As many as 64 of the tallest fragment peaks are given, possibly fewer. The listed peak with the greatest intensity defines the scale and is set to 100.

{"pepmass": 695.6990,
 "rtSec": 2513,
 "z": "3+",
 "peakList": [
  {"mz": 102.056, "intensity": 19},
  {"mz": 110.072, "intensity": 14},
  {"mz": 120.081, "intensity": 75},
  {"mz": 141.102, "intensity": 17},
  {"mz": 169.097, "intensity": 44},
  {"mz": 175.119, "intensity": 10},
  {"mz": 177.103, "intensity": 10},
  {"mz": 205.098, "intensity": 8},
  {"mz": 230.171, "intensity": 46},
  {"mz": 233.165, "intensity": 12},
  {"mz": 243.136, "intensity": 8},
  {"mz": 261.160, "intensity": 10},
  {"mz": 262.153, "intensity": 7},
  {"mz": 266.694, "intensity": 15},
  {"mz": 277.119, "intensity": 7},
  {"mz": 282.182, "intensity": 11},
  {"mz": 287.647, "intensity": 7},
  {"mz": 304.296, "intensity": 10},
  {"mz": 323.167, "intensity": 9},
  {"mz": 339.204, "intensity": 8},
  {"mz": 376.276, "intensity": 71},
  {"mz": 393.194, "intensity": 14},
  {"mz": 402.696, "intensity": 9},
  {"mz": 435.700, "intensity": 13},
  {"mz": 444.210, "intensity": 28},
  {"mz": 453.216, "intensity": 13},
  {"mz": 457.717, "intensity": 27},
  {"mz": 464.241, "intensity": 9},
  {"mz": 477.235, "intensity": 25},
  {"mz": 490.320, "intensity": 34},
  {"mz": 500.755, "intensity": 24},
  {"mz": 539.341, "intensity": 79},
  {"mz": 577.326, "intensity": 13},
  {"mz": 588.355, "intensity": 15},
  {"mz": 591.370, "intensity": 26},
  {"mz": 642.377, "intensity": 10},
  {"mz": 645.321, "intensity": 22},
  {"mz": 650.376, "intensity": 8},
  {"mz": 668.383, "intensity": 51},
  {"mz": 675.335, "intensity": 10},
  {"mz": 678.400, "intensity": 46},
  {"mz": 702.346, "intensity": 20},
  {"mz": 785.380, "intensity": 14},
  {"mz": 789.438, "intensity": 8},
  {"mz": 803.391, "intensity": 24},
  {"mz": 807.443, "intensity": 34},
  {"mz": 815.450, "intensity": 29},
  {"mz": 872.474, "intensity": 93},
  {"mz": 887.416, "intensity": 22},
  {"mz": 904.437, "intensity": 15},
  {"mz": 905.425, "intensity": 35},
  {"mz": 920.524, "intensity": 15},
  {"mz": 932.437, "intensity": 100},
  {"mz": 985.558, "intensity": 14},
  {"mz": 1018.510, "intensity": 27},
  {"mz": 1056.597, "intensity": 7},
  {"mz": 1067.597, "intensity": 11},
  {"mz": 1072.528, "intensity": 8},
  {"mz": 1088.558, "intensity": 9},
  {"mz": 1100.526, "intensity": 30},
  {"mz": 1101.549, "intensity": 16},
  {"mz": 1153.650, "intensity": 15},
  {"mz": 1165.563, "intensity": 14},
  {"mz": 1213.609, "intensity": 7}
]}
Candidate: (+229.16)-SC(+57.02)PAGTEPALGFEYK(+229.16)
Confidence: secure
Modified residues: a TMT 6/10/11-plex tag on the N-terminus, carbamidomethylation on C2 and a TMT 6/10/11-plex tag on K15
Calculated mass: 2084.0654 Da
Precursor neutral mass: 2084.075 Da
Stretches of unproven order: S1-C2, P3-A4
Identified fragments: b7 932.437 | y5 872.474 | y2 539.341 | immonium F 120.081 | y1 376.276 | y3 668.383 | whole tag 230.171 | internal PA 169.097 | b9 1100.526 | y4 815.450 | b2 477.235 | b6 803.391 | b4 645.321 | b5 702.346 | immonium E 102.056 | internal PA-CO 141.102 | y8 1153.650 | a7 904.437 | y6 985.558 | b6-H2O 785.380 | y8^2 577.326 | internal PAL 282.182 | internal GF-CO 177.103 | a9 1072.528 | internal PALG 339.204 | y3-H2O 650.376 | internal GF 205.098 | internal FE 277.119 | b10 1213.609 | y7 1056.597

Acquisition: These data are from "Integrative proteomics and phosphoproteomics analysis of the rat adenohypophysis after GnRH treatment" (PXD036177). The sample was prepared from Rattus norvegicus. The sample: material: adenohypophysis; multiplexed conditions: negative control and GnRH (gonadorelin) treated. Digest: trypsin. Precursors were fragmented using HCD; instrument: Q Exactive HF.